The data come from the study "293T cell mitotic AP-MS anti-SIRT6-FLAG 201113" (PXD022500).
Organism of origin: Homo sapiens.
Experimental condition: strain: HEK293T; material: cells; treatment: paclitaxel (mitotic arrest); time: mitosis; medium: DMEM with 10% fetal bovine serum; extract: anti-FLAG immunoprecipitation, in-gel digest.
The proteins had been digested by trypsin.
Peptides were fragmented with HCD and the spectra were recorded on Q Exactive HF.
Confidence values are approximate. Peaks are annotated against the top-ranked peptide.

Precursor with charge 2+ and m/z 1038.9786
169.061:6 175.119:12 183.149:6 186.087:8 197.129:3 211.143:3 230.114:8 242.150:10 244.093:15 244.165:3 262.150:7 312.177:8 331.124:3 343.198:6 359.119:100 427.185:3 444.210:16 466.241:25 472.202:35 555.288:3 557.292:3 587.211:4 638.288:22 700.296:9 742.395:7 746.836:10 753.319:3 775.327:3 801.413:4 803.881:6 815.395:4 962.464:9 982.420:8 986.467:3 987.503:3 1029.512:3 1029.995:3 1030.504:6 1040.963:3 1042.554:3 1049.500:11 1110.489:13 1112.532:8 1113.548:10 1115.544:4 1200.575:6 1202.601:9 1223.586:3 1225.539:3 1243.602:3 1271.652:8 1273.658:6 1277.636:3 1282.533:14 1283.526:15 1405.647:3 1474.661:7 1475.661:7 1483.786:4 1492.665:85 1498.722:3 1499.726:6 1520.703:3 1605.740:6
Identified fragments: [(175.119, "y1"), (183.149, "int(LP-CO)"), (211.143, "int(LP)"), (230.114, "int(QT)"), (244.093, "b2"), (262.150, "y2"), (331.124, "a3"), (359.119, "b3"), (444.210, "a4"), (466.241, "y4"), (472.202, "b4"), (638.288, "y6"), (746.836, "y14^2"), (753.319, "y7"), (982.420, "y9"), (1110.489, "y10"), (1282.533, "y12"), (1283.526, "y12 M+1"), (1474.661, "y14-H2O"), (1475.661, "y14-NH3"), (1492.665, "y14"), (1605.740, "y15")]
Possible sequences:
* (cam)-ADDLLPLGDQTQDGDFGSR (likely)
* AD(cam)DLLPLGDQTQDGDFGSR (unlikely)